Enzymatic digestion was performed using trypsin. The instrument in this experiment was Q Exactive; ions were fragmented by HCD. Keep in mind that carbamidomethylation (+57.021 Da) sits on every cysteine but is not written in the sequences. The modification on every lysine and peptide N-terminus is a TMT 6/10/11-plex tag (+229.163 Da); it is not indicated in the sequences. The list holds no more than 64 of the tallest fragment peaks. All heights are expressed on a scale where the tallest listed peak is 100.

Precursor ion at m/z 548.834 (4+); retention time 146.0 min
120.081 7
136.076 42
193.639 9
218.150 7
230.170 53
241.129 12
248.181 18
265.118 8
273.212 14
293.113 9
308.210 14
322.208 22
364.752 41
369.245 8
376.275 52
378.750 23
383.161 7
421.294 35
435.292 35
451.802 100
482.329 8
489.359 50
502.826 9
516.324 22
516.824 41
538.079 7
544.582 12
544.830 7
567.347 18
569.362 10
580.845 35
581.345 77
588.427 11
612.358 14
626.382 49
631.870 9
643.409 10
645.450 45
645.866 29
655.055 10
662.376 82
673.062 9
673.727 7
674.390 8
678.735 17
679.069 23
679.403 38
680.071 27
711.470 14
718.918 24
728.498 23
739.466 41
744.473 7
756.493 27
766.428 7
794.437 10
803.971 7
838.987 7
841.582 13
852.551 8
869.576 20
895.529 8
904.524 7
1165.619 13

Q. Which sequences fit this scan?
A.
1. RISGLIYEETRGVLK 99%

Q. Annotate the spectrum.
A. 376.28 y1+ +K | 489.36 y2+ +L | 588.43 y3+ +V | 645.45 y4+ +G | 451.80 y6++ +TR | 516.32 y7++ +E | 580.85 y8++ +E | 662.38 y9++ +Y | 718.92 y10++ +I | 803.97 y12++ +GL | 193.64 b1++ +R | 643.41 b4+ +ISG | 322.21 b4++ | 756.49 b5+ +L | 378.75 b5++ | 869.58 b6+ +I | 435.29 b6++ | 516.82 b7++ +Y | 581.35 b8++ +E | 645.87 b9++ +E | 482.33 b2-NH3+ | 569.36 b3-NH3+ | 626.38 b4-NH3+ | 739.47 b5-NH3+ | 852.55 b6-NH3+ | 794.44 b12-NH3++ | 728.50 a5+ | 841.58 a6+ | 544.58 p-NH3++++ | 265.12 int YE-CO | 293.11 int YE | 136.08 imm. Y | 230.17 cleaved tag | 544.83 p-NH3++++ iso1

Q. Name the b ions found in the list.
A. b1, b4, b5, b6, b7, b8 and b9.

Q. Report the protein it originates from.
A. Histone H4 (H4C1, P62805), residues 46 to 60.

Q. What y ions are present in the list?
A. y1, y2, y3, y4, y6, y7, y8, y9, y10 and y12.

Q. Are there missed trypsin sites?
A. The peptide has 2, after R1 and R11.